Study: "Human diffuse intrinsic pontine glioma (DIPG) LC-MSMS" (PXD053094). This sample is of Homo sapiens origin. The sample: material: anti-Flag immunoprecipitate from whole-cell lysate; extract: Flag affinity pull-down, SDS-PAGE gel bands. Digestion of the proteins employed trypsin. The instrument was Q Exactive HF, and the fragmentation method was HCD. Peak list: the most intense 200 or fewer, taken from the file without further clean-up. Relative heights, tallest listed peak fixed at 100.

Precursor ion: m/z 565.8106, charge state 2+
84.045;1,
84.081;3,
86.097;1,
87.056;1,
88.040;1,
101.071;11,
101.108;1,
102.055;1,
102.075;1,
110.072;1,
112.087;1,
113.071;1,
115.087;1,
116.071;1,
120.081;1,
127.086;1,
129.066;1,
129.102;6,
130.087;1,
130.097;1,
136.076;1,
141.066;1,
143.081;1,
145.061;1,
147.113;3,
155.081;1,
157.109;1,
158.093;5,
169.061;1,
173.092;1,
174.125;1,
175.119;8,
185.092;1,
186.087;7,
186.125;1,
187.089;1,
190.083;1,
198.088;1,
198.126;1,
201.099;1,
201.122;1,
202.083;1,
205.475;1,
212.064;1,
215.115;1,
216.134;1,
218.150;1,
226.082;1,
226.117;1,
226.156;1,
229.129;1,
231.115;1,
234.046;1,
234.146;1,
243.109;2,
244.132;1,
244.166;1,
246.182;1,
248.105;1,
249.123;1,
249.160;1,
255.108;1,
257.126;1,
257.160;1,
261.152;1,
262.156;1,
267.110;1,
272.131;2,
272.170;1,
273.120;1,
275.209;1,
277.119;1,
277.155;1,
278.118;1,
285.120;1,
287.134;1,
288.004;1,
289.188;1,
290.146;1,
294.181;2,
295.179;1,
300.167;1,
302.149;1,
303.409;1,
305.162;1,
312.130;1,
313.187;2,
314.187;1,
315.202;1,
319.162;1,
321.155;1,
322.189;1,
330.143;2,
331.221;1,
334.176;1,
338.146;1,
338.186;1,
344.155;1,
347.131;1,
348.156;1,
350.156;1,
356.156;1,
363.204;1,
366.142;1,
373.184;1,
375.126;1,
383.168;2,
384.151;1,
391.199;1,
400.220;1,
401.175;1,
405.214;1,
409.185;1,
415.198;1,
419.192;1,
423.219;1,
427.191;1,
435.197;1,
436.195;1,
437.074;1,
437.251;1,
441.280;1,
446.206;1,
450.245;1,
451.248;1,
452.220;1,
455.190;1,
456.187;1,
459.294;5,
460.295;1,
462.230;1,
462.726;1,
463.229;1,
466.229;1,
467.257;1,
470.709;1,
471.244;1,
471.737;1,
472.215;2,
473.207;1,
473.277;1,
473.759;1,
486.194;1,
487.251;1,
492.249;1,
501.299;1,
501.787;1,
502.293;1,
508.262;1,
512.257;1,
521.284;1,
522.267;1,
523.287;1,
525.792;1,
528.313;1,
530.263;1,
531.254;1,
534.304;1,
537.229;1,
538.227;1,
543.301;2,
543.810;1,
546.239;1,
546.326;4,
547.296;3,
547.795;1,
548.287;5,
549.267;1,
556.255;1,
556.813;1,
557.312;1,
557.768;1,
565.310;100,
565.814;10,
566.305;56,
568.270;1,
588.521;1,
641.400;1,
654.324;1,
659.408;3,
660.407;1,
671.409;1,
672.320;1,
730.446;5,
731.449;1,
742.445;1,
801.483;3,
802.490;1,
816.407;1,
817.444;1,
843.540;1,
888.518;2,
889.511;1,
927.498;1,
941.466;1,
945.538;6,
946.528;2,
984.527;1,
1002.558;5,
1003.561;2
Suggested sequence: (+57.02)-AGGSAALSPSKK
Confidence: good
PTMs: carbamidomethylation on the N-terminus
Calculated mass: 1129.6091 Da
Share of listed intensity explained: 31%
Bond coverage: 10 of 11
Protein: Histone H1.10 (H1-10, Q92522)
Species: Homo sapiens
Order not fixed by the main ion series: P9-S10
Peak assignments: a1 at 101.071 | p 2+ at 565.814 | b2 at 186.087 | y1-H2O at 129.102 | y10 at 945.538 | y7 at 730.446 | y11 at 1002.558 | a2 at 158.093 | y4 at 459.294 | y5 at 546.326 | y8 at 801.483 | y6 at 659.408 | y1 at 147.113 | immonium K-NH3 at 84.081 | b5-H2O at 383.168 | b4 at 330.143 | y11 isotope at 1003.561 | y9 at 888.518 | b3 at 243.109 | int(PSK) at 313.187 | b6 at 472.215 | b4-H2O at 312.130 | y11 2+ at 501.787 | b5 at 401.175 | y1-NH3 at 130.087 | y8 isotope at 802.490 | y7 isotope at 731.449 | immonium L/I at 86.097 | a4 at 302.149 | y11 2+ isotope at 502.293 | int(AA) at 143.081 | int(GS) at 145.061 | int(AA-CO) at 115.087 | y6 isotope at 660.407 | int(GGSA) at 273.120 | int(SPSK) at 400.220 | y2 at 275.209 | y4 isotope at 460.295 | int(PSK) isotope at 314.187 | a3 at 215.115 | int(SK) at 216.134 | int(GSAA) at 287.134 | y6-H2O at 641.400 | immonium K at 101.108 | int(LS) at 201.122 | b8-H2O at 654.324 | y10 2+ at 473.277 | y5-H2O at 528.313 | b2 isotope at 187.089 | int(SP) at 185.092 | int(GGS) at 202.083 | b1 at 129.066 | a1 isotope at 102.075 | int(PSK-H2O) at 295.179 | a5 at 373.184 | y4-H2O at 441.280